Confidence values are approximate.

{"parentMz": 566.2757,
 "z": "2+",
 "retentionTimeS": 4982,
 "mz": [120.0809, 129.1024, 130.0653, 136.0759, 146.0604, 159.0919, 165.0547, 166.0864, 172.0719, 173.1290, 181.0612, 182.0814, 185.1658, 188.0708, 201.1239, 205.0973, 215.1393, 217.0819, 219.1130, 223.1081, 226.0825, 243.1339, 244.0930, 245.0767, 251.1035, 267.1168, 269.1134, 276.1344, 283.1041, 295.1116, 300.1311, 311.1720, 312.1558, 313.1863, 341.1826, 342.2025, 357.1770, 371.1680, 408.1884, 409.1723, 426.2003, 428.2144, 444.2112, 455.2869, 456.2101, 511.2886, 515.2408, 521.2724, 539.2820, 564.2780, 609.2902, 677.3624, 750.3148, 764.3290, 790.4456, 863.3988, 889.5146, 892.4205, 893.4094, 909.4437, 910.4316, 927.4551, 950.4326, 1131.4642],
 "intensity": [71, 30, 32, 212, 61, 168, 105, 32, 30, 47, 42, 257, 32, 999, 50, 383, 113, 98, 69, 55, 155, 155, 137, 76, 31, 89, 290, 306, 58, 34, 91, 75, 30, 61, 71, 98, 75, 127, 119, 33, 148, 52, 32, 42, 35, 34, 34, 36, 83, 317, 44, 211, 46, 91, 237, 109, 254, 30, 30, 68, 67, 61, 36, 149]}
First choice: ENISINGQAW (very strong)
Mods: none
Calculated monoisotopic mass: 1130.5356 Da
Cleavages seen: 5 of 9
From protein: Kinetochore-associated protein NSL1 homolog (NSL1, Q96IY1)
Position in protein: 86-95
Protein's organism: Homo sapiens
Neutral mass: 1130.537 Da
Identified fragments: {"immonium W": 159.0919, "y1": 205.0973, "b2-H2O": 226.0825, "b2": 244.0930, "y2": 276.1344, "int NGQ": 300.1311, "b3": 357.1770, "int NGQA": 371.1680, "b4-H2O": 426.2003, "b4": 444.2112, "b5-H2O": 539.2820, "b9-H2O": 909.4437, "b9-NH3": 910.4316, "b9": 927.4551}
Looks chimeric with: LEVIIPERY, charge 2, m/z 566.33; its peaks: y1 182.0814, b2 243.1339, b3 342.2025, b4 455.2869, y4 564.2780, y5 677.3624, y6 790.4456, y7 889.5146

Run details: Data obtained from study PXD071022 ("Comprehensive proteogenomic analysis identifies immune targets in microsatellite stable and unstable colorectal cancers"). The sample comes from Homo sapiens. Digestion protocol: none (no protease). Acquisition instrument: Orbitrap Ascend.